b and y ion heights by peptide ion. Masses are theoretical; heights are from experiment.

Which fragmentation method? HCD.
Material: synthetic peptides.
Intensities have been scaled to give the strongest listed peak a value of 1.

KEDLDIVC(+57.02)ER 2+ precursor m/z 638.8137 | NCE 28
moz = 175.119, rel = 0.13, id = y(1)
moz = 258.145, rel = 0.12, id = b(2)
moz = 304.162, rel = 0.05, id = y(2)
moz = 373.172, rel = 0.24, id = b(3)
moz = 464.192, rel = 0.22, id = y(3)
moz = 486.256, rel = 0.11, id = b(4)
moz = 563.261, rel = 0.36, id = y(4)
moz = 601.283, rel = 0.23, id = b(5)
moz = 676.345, rel = 0.53, id = y(5)
moz = 714.367, rel = 0.10, id = b(6)
moz = 791.372, rel = 0.65, id = y(6)
moz = 813.435, rel = 0.08, id = b(7)
moz = 904.456, rel = 0.44, id = y(7)
moz = 973.466, rel = 0.02, id = b(8)
moz = 1019.483, rel = 1.00, id = y(8)
moz = 1102.509, rel = 0.05, id = b(9)
moz = 1148.525, rel = 0.92, id = y(9)

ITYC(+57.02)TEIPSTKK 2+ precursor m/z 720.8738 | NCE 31
moz = 147.113, rel = 0.06, id = y(1)
moz = 215.139, rel = 0.24, id = b(2)
moz = 275.208, rel = 0.06, id = y(2)
moz = 376.255, rel = 0.04, id = y(3)
moz = 378.202, rel = 0.03, id = b(3)
moz = 463.287, rel = 0.04, id = y(4)
moz = 532.276, rel = 0.20, id = y(9) 2+
moz = 538.233, rel = 0.03, id = b(4)
moz = 560.340, rel = 1.00, id = y(5)
moz = 613.808, rel = 0.37, id = y(10) 2+
moz = 639.281, rel = 0.03, id = b(5)
moz = 664.332, rel = 0.25, id = y(11) 2+
moz = 673.424, rel = 0.21, id = y(6)
moz = 768.323, rel = 0.07, id = b(6)
moz = 802.467, rel = 0.20, id = y(7)
moz = 881.407, rel = 0.02, id = b(7)
moz = 903.515, rel = 0.50, id = y(8)
moz = 1063.545, rel = 0.41, id = y(9)
moz = 1226.609, rel = 0.33, id = y(10)
moz = 1327.656, rel = 0.09, id = y(11)

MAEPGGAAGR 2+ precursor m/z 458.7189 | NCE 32
moz = 175.119, rel = 0.03, id = y(1)
moz = 203.085, rel = 0.37, id = b(2)
moz = 232.140, rel = 0.04, id = y(2)
moz = 244.632, rel = 0.02, id = y(6) 2+
moz = 293.159, rel = 0.39, id = y(7) 2+
moz = 303.178, rel = 0.08, id = y(3)
moz = 332.127, rel = 0.11, id = b(3)
moz = 374.215, rel = 0.04, id = y(4)
moz = 431.236, rel = 0.07, id = y(5)
moz = 488.258, rel = 0.27, id = y(6)
moz = 585.310, rel = 1.00, id = y(7)
moz = 714.353, rel = 0.09, id = y(8)
moz = 785.390, rel = 0.09, id = y(9)

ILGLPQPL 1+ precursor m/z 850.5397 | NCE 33
moz = 132.102, rel = 0.02, id = y(1)
moz = 227.175, rel = 0.15, id = b(2)
moz = 229.155, rel = 1.00, id = y(2)
moz = 284.197, rel = 0.52, id = b(3)
moz = 357.213, rel = 0.03, id = y(3)
moz = 397.281, rel = 0.13, id = b(4)
moz = 454.266, rel = 0.54, id = y(4)
moz = 494.334, rel = 0.03, id = b(5)
moz = 567.350, rel = 0.03, id = y(5)
moz = 622.392, rel = 0.11, id = b(6)
moz = 719.445, rel = 0.02, id = b(7)